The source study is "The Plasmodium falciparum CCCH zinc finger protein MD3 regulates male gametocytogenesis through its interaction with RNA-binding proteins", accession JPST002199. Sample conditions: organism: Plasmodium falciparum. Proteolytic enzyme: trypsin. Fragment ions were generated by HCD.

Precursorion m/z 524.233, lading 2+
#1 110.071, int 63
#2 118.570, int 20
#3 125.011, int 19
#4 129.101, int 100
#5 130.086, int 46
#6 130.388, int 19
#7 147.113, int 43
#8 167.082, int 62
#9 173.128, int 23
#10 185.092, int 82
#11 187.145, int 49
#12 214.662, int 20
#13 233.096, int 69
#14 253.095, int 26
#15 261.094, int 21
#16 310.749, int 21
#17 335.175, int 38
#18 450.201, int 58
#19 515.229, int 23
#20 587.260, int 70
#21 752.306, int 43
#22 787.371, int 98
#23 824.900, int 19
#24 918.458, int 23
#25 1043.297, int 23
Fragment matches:
147.113 → y1 +K
335.175 → y3 +GM
450.201 → y4 +D
587.260 → y5 +H
787.371 → y7 +SI
261.094 → b2 +EM
129.101 → y1-18
130.086 → y1-17
752.306 → b7-18
233.096 → a2
515.229 → p-18^2
253.095 → internal HD
110.071 → imm H
Proposed peptides:
1) EMSIHDGMK | confident
Elemental formula: C42H70N12O15S2; Calculated monoisotopic mass: 1046.4525 Da; Bonds covered: 5 of 8; Measured neutral mass: 1046.451 Da